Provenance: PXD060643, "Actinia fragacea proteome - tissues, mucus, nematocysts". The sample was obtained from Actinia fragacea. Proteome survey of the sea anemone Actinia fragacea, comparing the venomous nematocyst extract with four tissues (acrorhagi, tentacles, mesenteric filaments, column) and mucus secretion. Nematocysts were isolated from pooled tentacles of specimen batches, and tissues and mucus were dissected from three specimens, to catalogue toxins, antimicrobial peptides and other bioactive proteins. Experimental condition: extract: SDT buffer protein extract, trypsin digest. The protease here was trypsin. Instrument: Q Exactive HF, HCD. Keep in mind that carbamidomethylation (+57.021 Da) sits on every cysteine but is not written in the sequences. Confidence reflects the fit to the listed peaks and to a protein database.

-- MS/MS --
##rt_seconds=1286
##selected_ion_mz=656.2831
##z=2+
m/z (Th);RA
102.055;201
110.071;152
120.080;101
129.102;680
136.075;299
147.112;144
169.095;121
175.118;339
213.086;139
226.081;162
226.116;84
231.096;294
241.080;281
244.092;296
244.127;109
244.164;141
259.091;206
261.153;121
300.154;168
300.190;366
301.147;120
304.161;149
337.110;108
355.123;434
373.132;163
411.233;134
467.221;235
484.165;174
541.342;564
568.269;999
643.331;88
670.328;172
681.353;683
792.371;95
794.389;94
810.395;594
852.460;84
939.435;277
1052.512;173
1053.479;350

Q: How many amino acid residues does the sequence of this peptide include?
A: Residue count: 10.

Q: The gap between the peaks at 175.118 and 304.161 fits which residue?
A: The gap equals 129.043 and corresponds to glutamate (E), which has a residue mass of 129.043.

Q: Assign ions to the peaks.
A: 102.055 = a1+, 136.075 = immonium Y, 175.118 = y1+, 226.081 = internal EN-H2O, 231.096 = a2+, 241.080 = b2-H2O+, 244.092 = internal EN, 259.091 = b2+, 304.161 = y2+, 355.123 = b3-H2O+, 373.132 = b3+, 467.221 = y3+, 484.165 = b4-H2O+, 568.269 = y4+, 681.353 = y5+, 810.395 = y6+, 939.435 = y7+, 1053.479 = y8+

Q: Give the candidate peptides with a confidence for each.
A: EENEEITYER
Confidence: firm
Competing matches: none

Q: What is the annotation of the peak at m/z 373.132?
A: That's b3+ at m/z 373.132, in other words the first 3 residues (EEN), charge 1+.

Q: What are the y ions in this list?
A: y1, y2, y3, y4, y5, y6, y7 and y8.

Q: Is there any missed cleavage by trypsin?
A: Zero.

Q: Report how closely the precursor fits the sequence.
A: Taking 656.2886 as the calculated m/z, the error equals -8.4 ppm.